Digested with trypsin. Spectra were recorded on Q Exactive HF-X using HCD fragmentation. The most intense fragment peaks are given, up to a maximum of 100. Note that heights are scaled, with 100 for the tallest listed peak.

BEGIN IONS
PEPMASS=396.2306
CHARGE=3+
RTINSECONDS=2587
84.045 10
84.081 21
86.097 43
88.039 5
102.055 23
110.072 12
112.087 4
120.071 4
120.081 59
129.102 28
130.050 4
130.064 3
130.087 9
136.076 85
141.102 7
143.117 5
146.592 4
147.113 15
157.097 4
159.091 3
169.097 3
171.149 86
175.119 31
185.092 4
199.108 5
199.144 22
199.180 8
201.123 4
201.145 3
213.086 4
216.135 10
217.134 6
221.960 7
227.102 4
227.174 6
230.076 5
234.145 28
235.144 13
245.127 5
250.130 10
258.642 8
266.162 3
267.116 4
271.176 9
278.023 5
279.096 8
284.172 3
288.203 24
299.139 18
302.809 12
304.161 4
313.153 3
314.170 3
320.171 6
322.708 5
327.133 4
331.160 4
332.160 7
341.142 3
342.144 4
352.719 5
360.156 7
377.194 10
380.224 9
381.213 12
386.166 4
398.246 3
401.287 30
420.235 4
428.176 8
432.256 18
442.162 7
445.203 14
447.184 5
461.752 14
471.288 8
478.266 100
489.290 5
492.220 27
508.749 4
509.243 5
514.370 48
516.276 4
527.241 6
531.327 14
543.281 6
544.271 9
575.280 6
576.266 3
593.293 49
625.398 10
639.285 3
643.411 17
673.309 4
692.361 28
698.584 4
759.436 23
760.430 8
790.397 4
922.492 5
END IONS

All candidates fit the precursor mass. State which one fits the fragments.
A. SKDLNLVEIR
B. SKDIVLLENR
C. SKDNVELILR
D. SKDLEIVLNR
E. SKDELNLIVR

C, namely SKDNVELILR.

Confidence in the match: confident
Interpreted peaks:
imm(E-H2O) 84.045
imm(K-NH3) 84.081
imm(L/I) 86.097
imm(D) 88.039
imm(E) 102.055
imm(R-NH3) 112.087
y1 175.119
b2-NH3 199.108
y3++ 201.145
b2 216.135
y2-NH3 271.176
y2 288.203
b3-H2O 313.153
b3 331.160
y3 401.287
b4-NH3 428.176
b4 445.203
y4 514.370
a5 516.276
b5-NH3 527.241
b5 544.271
y5-H2O 625.398
y5 643.411
b6 673.309
Likely co-fragmented peptide: VVDPFSK, 2+, precursor 396.22. Ions: y1 147.113, b2 199.144, y2 234.145, b3 314.170, y3 381.213, y4 478.266, y5 593.293, y6 692.361